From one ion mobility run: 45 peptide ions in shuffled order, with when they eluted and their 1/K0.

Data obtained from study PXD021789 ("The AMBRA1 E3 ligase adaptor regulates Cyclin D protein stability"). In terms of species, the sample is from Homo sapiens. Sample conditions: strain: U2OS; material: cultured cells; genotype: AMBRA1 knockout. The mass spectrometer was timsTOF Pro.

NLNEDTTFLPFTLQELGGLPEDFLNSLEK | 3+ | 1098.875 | 46.9 min | 1.117
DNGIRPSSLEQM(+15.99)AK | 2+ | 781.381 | 10.8 min | 1.035
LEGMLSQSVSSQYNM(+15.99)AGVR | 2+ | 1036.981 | 18.6 min | 1.177
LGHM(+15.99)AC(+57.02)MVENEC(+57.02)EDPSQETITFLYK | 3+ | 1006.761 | 23.0 min | 1.048
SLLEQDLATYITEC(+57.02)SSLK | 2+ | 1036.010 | 32.1 min | 1.238
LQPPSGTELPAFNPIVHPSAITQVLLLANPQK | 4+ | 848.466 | 37.9 min | 1.084
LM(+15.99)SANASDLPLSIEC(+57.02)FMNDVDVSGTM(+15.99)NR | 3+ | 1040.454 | 35.6 min | 1.079
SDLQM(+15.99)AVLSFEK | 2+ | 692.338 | 22.7 min | 0.980
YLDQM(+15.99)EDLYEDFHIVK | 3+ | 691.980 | 24.2 min | 0.945
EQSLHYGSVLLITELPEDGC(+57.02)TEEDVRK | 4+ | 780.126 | 25.2 min | 1.005
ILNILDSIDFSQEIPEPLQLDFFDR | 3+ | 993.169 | 44.2 min | 1.071
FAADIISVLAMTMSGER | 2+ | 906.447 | 40.1 min | 1.110
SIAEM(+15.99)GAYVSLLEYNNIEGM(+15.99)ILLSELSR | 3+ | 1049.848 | 40.1 min | 1.095
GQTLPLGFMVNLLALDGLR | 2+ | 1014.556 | 44.0 min | 1.218
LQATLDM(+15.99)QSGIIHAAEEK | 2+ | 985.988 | 17.5 min | 1.204
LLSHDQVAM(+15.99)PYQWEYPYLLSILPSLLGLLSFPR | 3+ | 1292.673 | 47.1 min | 1.177
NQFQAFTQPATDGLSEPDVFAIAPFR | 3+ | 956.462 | 35.0 min | 1.024
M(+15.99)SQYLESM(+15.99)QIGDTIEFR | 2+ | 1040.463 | 22.2 min | 1.204
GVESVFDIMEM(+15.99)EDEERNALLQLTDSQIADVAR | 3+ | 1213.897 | 37.8 min | 1.134
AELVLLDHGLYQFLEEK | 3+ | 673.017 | 32.3 min | 0.879
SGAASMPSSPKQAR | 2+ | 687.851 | 4.3 min | 1.005
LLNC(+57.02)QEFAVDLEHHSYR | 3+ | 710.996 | 20.9 min | 0.972
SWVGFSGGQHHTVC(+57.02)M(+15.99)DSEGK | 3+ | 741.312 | 11.8 min | 0.949
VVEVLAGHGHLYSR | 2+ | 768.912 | 13.3 min | 1.100
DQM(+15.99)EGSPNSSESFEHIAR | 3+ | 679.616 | 12.3 min | 0.864
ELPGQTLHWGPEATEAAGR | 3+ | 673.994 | 19.6 min | 0.870
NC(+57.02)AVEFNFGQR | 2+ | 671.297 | 18.3 min | 0.954
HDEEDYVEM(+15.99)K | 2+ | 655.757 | 5.4 min | 0.935
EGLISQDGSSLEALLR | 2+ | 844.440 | 28.5 min | 1.092
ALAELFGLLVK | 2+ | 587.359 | 34.9 min | 0.926
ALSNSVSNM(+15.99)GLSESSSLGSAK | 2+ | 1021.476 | 14.8 min | 1.187
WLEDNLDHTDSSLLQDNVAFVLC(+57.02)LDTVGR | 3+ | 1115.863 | 37.6 min | 1.082
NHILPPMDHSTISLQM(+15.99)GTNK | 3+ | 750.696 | 17.4 min | 0.913
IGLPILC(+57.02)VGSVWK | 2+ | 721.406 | 33.4 min | 1.020
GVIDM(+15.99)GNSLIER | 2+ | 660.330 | 16.7 min | 0.965
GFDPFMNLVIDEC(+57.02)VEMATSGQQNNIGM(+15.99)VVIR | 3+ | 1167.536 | 39.4 min | 1.143
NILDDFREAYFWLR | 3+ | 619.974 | 37.8 min | 0.876
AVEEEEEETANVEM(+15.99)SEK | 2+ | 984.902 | 9.8 min | 1.125
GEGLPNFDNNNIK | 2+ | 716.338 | 17.2 min | 0.991
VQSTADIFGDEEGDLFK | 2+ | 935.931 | 25.7 min | 1.176
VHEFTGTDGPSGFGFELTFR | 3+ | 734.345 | 27.3 min | 0.912
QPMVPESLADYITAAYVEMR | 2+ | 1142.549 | 38.3 min | 1.258
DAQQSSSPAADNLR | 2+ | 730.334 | 6.6 min | 0.974
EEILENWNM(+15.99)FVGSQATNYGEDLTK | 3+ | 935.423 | 29.7 min | 1.027
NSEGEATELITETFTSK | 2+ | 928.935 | 24.7 min | 1.137